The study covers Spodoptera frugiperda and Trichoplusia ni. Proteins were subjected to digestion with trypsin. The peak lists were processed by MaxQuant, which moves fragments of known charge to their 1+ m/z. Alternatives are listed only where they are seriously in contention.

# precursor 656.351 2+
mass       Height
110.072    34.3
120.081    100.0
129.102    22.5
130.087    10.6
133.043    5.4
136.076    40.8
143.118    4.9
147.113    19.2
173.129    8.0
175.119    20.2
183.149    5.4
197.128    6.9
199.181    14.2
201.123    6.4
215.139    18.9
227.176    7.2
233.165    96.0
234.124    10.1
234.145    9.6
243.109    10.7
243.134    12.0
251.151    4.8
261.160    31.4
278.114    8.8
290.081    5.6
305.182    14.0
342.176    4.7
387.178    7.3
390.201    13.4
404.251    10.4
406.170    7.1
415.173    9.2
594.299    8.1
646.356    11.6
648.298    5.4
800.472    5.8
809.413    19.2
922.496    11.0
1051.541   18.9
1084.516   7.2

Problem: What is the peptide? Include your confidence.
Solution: {"FIELYNQVASK": "secure"}

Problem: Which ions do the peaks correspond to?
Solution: 120.081: imm. F, 129.102: y1-H2O, 130.087: y1-NH3, 136.076: imm. Y, 147.113: y1, 215.139: internal IE-CO, 233.165: a2, 234.145: y2, 243.109: internal NQ, 243.134: internal IE, 261.160: b2, 278.114: internal YN, 305.182: y3, 342.176: internal NQV, 390.201: b3, 404.251: y4, 406.170: internal YNQ, 646.356: y6, 809.413: y7, 922.496: y8, 1051.541: y9

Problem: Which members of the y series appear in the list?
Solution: y1, y2, y3, y4, y6, y7, y8 and y9.